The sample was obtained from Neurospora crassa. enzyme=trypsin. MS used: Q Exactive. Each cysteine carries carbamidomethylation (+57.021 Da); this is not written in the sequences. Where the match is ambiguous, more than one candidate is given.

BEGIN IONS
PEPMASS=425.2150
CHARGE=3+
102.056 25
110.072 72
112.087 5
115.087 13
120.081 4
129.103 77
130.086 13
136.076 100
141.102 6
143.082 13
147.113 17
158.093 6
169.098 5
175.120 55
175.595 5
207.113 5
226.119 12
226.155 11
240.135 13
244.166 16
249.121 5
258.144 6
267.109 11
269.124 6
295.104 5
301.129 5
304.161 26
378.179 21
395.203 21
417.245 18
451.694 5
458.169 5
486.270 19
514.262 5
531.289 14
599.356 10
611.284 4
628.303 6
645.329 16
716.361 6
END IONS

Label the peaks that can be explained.
y1 +R at 175.120; y2 +E at 304.161; y3 +L at 417.245; y4 +N at 531.289; y5 +N at 645.329; y6 +A at 716.361; b2 +KE at 258.144; b3 +H at 395.203; y1-NH3 at 158.093; y4-NH3 at 514.262; y5-NH3 at 628.303; b2-H2O at 240.135; b3-NH3 at 378.179; internal EH at 267.109; internal HY at 301.129; immonium E at 102.056; immonium H at 110.072; immonium R-NH3 at 112.087; immonium Y at 136.076

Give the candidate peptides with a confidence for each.
KEHYANNLER
Probability correct: 99%